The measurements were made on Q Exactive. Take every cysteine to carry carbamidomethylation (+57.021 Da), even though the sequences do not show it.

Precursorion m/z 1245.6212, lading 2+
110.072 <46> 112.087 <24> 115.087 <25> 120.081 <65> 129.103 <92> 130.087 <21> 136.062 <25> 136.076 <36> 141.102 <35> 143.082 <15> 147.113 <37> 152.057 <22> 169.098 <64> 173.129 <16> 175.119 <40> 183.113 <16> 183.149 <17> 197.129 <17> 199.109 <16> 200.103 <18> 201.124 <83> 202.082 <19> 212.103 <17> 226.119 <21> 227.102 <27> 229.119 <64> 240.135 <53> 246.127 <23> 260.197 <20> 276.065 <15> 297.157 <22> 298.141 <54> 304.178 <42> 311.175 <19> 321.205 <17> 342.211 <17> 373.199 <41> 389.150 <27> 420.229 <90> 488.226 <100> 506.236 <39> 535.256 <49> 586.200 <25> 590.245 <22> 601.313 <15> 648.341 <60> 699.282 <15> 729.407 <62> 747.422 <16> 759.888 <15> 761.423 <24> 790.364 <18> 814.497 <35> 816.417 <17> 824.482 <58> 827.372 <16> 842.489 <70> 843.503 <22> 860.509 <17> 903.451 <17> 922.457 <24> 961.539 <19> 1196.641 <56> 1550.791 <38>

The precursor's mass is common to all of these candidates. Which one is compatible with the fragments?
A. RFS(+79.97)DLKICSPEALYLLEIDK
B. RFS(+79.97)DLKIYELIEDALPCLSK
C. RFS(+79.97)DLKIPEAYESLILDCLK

The peptide is RFS(+79.97)DLKIPEAYESLILDCLK (C). b and y ions matched to peaks: 6 for A, 7 for B and 12 for C.

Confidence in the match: 0.99
Peak assignments:
ion	m/z
R-17 immonium	112.087
F immonium	120.081
y1-18	129.103
y1-17	130.087
Y immonium	136.076
y1	147.113
int(SL-28)	173.129
int(SL-18)	183.113
int(PE-28)	199.109
int(SL)	201.124
int(PE)	227.102
int(DL)	229.119
y2	260.197
int(DC)	276.065
int(PEA)	298.141
b2	304.178
b3-98	373.199
int(LDC)	389.150
y3	420.229
b4-98	488.226
y4	535.256
b4	586.200
int(PEAYE)	590.245
b5-98	601.313
y5	648.341
b5	699.282
b6-98	729.407
b13-98^2	759.888
y6	761.423
b14-98^2	816.417
b6	827.372
b7-98	842.489
b7-98 13C	843.503
b7-18	922.457
y8	961.539
precursor-98^2	1196.641
y13	1550.791